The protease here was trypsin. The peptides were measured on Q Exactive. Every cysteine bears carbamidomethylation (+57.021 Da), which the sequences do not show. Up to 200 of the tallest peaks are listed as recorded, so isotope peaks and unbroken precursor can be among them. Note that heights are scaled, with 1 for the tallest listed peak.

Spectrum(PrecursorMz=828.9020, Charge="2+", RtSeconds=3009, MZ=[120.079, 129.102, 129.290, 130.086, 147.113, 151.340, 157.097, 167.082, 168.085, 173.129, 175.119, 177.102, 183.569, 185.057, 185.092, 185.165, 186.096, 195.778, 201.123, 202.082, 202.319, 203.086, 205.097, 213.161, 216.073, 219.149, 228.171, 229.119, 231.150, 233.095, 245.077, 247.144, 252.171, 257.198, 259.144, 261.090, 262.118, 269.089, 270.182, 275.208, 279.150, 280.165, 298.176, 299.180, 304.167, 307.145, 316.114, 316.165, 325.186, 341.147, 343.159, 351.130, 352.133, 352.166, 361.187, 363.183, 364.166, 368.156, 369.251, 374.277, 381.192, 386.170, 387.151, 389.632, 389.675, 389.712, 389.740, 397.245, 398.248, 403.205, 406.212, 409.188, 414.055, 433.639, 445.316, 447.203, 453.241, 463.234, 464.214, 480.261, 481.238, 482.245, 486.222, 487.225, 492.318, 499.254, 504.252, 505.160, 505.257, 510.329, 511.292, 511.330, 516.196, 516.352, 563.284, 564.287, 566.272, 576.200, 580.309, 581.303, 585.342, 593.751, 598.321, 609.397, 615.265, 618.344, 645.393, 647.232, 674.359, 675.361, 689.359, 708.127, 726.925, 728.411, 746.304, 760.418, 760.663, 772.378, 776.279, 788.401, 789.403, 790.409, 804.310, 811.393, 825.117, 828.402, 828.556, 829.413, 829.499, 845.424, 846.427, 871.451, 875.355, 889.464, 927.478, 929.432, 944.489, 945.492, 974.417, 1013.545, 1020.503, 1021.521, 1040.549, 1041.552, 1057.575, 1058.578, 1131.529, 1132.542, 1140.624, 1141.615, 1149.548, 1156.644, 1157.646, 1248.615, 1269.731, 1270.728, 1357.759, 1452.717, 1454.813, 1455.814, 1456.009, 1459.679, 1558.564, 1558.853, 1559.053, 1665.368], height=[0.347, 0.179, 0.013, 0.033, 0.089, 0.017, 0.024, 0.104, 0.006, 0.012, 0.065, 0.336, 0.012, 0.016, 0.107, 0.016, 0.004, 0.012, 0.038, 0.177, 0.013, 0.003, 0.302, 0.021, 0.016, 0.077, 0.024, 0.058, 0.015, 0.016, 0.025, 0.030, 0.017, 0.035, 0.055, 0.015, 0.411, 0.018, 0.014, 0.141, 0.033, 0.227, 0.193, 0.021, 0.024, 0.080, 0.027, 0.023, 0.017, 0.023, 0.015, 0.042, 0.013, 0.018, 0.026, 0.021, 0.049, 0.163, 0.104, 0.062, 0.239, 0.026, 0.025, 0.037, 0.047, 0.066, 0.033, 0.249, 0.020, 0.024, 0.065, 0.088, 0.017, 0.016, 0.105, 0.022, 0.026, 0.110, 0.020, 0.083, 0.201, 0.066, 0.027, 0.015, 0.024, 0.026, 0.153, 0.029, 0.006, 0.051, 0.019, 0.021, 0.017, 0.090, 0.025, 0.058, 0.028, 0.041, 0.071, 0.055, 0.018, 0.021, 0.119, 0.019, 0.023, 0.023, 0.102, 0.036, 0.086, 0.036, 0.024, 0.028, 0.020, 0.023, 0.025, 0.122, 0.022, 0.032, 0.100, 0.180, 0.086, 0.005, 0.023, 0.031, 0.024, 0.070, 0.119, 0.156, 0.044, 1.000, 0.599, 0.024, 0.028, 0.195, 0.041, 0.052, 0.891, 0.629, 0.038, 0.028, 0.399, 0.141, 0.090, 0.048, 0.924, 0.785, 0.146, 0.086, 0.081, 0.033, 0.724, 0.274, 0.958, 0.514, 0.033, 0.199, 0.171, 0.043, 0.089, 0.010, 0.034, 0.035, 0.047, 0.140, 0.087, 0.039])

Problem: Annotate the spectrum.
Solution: 147.113 -> y1 +K; 275.208 -> y2 +K; 374.277 -> y3 +V; 445.316 -> y4 +A; 516.352 -> y5 +A; 645.393 -> y6 +E; 760.418 -> y7 +D; 889.464 -> y8 +E; 1020.503 -> y9 +M; 1149.548 -> y10 +E; 1248.615 -> y11 +V; 1452.717 -> y13 +GF; 205.097 -> b2 +GF; 262.118 -> b3 +G; 409.188 -> b4 +F; 129.102 -> y1-H2O; 130.086 -> y1-NH3; 257.198 -> y2-H2O; 871.451 -> y8-H2O; 1131.529 -> y10-H2O; 566.272 -> y10-H2O^2+; 177.102 -> a2; 381.192 -> a4; 304.167 -> int(GFV); 316.114 -> int(DEA); 352.166 -> int(FGF); 387.151 -> int(DEAA); 505.160 -> int(EMED); 120.079 -> imm(F); 1132.542 -> y10-H2O isotope

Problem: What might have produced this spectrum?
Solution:
1. GFGFVEMEDEAAVKK: 99%

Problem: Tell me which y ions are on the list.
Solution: y1, y2, y3, y4, y5, y6, y7, y8, y9, y10, y11 and y13.

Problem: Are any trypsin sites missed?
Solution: 1, C-terminal to K14.